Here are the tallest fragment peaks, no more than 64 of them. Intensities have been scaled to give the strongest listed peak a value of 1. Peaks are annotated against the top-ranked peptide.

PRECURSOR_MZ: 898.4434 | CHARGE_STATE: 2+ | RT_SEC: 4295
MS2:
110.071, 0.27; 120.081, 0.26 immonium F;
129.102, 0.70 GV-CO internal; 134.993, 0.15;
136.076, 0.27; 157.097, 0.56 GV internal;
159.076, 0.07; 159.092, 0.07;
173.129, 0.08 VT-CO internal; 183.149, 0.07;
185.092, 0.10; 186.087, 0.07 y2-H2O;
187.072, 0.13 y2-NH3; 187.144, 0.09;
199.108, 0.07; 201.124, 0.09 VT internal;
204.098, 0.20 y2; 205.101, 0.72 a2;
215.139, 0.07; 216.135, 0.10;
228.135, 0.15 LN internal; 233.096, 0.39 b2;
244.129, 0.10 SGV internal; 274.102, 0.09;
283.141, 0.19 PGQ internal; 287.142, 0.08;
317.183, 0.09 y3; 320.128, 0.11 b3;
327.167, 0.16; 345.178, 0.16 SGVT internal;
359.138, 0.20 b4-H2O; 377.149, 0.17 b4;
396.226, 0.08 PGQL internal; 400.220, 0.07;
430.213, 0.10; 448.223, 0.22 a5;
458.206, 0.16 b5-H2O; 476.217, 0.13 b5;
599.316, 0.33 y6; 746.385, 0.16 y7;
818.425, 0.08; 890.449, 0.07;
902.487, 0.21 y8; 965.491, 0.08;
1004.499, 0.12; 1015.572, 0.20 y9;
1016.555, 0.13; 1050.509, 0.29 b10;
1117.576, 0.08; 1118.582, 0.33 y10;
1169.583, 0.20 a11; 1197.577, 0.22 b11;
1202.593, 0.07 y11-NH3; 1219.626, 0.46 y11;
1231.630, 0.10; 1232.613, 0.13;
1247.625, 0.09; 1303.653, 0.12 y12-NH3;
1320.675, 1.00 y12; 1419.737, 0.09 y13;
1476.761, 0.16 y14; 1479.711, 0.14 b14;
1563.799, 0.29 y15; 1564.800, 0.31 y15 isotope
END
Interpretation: TMSGVTTCLRFPGQLNA - 99%
Chemical formula: C76H126N22O24S2; Bonds covered: 12 of 16; Stretches of unproven order: T1-M2, P12-Q14, N16-A17

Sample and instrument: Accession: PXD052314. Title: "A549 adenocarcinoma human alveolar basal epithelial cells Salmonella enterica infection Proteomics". The study's record names Escherichia coli and Homo sapiens. Sample details: strain: A549; material: cells. Digestion enzyme: none used. Instrument used: Orbitrap Exploris 480. Fragmentation used: HCD.